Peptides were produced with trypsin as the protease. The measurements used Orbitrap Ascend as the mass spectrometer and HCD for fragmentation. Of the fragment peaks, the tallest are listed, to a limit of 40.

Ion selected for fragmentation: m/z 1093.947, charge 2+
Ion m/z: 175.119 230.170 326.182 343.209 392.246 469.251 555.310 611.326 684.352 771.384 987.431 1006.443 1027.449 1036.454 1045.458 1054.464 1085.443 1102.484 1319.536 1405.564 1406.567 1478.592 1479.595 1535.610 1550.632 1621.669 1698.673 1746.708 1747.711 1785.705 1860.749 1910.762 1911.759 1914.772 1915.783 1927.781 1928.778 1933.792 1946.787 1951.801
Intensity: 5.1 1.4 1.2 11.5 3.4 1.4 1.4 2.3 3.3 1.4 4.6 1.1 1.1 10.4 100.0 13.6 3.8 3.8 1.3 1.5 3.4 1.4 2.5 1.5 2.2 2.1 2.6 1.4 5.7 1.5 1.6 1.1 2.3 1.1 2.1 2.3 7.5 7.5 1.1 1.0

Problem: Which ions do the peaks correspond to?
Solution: 175.12 = y1, 326.18 = y3-17, 343.21 = y3, 392.25 = b1, 469.25 = y5-98, 555.31 = b2, 611.33 = y7-98, 684.35 = b3, 771.38 = b4, 987.43 = y10-98, 1085.44 = parent-17^2, 1102.48 = b7, 1405.56 = y14-98, 1478.59 = b10, 1746.71 = b14-98

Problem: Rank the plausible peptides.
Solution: (tmtpro)-SYESSEDC(cam)SEAAGS(ph)PAR (99%)

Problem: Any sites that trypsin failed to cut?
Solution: None were missed.

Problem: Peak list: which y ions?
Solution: y1 and y3.

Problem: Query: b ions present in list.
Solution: b1, b2, b3, b4, b7 and b10.

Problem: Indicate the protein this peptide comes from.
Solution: RNA demethylase ALKBH5 (ALKBH5, Q6P6C2), residues 371 to 387.